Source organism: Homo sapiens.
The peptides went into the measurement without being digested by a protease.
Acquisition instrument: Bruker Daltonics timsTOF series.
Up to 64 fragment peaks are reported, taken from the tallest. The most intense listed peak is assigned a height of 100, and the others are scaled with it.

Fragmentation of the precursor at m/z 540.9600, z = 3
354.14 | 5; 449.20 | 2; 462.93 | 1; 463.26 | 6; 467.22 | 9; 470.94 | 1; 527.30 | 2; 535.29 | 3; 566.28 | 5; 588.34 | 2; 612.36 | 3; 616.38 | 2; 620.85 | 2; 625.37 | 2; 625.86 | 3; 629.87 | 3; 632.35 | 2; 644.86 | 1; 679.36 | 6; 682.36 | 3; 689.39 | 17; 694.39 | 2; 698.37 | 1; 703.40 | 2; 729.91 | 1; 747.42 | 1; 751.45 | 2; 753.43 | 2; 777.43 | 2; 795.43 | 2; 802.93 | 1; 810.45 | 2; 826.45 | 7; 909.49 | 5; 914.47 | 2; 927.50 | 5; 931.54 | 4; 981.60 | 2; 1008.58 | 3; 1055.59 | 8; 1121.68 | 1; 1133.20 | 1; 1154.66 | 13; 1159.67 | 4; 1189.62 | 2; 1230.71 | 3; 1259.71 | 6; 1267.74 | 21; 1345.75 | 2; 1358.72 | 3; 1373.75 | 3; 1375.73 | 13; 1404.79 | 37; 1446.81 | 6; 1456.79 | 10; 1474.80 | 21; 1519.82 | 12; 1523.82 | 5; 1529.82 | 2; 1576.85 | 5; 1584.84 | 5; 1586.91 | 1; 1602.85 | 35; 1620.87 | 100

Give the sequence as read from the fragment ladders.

The 3+ precursor ion, m/z 540.9600, has neutral mass 1619.858 Da.

y fragments, read from the C-terminus, starting with one water and one proton (19.018):
y ion 588.34: +569.32 = an open gap
y ion 689.39: +101.05 = T
y ion 826.45: +137.06 = H
y ion 927.50: +101.05 = T
y ion 1055.59: +128.09 = K
y ion 1154.66: +99.07 = V
y ion 1267.74: +113.08 = L/I
y ion 1404.79: +137.05 = H
y ion 1519.82: +115.03 = D
Remaining mass between the last y ion and MH+: 101.05 = T

b series (read from the N-terminus; start 1.007, a proton):
b ion 354.14: +353.13 = an open gap
b ion 467.22: +113.08 = L/I
b ion 566.28: +99.06 = V
b ion 694.39: +128.11 = K
b ion 795.43: +101.04 = T
b ion 1189.62: +394.19 = an open gap
b ion 1375.73: +186.11 = a gap that fits S + V (order open)
b ion 1474.80: +99.07 = V
Last b ion to MH+ minus water: 128.05 = Q

Between the cleavages of b 1189.62 and y 588.34, by the precursor mass: 156.09 = R

Reading, N- to C-terminus: TDHLVKTHTR[gap 186.11]VQ (unresolved stretches are given as masses). I and L are not distinguished.

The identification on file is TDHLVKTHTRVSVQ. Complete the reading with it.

VS accounts for the 186.11 gap (calc. 186.100).
Its calculated mass is 1619.874 Da, and the precursor gives 1619.858.

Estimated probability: 0.99
Fragment annotation: 354.14: b3, 449.20: b4-H2O, 467.22: b4, 535.29: p-NH3^3, 566.28: b5, 588.34: y5, 625.37: y11-H2O^2, 625.86: y11-NH3^2, 644.86: b11^2, 679.36: b12-H2O^2, 689.39: y6, 694.39: b6, 795.43: b7, 826.45: y7, 909.49: y8-H2O, 914.47: b8-H2O, 927.50: y8, 1055.59: y9, 1154.66: y10, 1189.62: b10, 1267.74: y11, 1358.72: b12-NH3, 1375.73: b12, 1404.79: y12, 1446.81: a13, 1456.79: b13-H2O, 1474.80: b13, 1519.82: y13, 1620.87: p